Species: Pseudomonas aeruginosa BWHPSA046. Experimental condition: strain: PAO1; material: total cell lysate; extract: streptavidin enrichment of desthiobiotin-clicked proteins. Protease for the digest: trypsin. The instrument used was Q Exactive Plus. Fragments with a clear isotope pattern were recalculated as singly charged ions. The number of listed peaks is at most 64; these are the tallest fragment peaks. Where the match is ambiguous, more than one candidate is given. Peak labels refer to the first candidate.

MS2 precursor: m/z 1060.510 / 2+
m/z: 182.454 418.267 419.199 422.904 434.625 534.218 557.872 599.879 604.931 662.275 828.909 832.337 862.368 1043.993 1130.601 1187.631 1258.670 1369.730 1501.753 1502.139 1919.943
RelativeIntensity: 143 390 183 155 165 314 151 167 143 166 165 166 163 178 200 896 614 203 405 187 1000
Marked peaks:
  418.267 y4
  1130.601 y10
  1187.631 y11
  1258.670 y12
  1501.753 y14
  1919.943 y18
  862.368 b8
  534.218 PSYAD internal
Sequence: EAPSYADQAGGNE[Carbamidomethyl]LLETGIK (0.20); else EAPSYADQAGGNELLE[Carbamidomethyl]TGIK (0.20)
The peaks do not settle the modification site.